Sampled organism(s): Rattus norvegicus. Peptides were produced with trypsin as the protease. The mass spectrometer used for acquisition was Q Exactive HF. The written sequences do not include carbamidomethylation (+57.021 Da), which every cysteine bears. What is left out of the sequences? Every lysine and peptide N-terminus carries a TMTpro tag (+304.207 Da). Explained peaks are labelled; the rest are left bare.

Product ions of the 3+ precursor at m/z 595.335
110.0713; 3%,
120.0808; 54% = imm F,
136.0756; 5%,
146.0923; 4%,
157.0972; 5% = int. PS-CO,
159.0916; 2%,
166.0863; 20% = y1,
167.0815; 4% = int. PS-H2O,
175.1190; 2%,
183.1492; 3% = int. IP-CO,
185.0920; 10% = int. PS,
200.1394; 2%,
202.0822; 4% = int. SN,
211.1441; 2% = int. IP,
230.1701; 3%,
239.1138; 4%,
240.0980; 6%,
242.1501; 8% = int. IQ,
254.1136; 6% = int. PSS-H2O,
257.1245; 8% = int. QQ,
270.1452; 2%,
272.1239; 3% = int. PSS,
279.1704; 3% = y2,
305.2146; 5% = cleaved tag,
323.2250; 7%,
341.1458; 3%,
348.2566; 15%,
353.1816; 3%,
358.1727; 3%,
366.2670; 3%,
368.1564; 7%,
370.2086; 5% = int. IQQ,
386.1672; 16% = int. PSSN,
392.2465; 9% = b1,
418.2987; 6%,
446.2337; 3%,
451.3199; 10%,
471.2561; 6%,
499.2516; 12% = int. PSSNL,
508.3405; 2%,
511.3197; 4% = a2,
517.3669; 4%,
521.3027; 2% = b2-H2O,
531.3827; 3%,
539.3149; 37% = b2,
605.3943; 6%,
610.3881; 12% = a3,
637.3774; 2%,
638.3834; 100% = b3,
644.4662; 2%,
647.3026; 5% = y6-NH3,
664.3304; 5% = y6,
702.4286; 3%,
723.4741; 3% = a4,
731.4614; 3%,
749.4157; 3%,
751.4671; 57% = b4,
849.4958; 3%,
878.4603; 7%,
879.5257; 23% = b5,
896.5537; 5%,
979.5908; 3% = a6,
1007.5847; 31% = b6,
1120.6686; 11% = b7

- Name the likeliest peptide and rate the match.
  1) SFVIQQIPSSNLF [0.99]

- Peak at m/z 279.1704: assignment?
  The annotation at m/z 279.1704 is y2, which stands for the last 2 residues (LF), charge 1+.

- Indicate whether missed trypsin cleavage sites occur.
  Zero missed sites.

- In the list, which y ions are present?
  y1, y2 and y6.